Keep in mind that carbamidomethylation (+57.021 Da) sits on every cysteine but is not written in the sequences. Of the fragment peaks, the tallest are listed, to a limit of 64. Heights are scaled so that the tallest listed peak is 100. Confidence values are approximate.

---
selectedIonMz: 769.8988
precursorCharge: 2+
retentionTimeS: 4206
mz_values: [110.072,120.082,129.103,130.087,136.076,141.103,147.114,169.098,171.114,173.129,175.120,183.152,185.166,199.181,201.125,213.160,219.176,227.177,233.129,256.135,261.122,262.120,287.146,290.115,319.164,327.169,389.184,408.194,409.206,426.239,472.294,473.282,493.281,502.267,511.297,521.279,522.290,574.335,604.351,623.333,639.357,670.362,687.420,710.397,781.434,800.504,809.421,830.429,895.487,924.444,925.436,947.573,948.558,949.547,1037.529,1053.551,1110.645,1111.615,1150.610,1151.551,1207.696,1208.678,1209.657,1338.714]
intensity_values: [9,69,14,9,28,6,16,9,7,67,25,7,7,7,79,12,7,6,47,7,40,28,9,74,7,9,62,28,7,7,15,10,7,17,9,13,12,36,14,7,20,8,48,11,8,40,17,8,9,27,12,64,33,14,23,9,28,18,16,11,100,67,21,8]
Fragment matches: y1 +K 147.11, y4 +FEV 522.29, y5 +T 623.33, y8 +DGE 924.44, y9 +L 1037.53, y10 +L 1150.61, b3 +[Formyl]-GGF 290.12, b4 +V 389.18, b5 +L 502.27, y1-H2O 129.10, y1-NH3 130.09, a3 262.12, immonium F 120.08
Peptide matches:
  [Formyl]-GGFVLLDGETFEVK (strong, 85%)
Modifications: formylation on the N-terminus | Precursor mass error: +10.8 ppm | Matched intensity: 26% | Protein: Methanethiol oxidase (SELENBP1, Q13228) | Protein positions: 161-174 | Precursor neutral mass: 1537.783 Da

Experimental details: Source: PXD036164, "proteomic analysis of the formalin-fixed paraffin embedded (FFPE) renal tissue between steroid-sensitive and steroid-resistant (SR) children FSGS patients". The material is from Homo sapiens. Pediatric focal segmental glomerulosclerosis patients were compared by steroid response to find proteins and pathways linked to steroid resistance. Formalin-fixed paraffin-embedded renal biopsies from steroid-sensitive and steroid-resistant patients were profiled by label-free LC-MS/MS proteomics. The sample: material: kidney biopsy, formalin-fixed paraffin-embedded; clinical group: focal segmental glomerulosclerosis (children). Protein cleavage by trypsin. Instrument and fragmentation method: Q Exactive HF, HCD.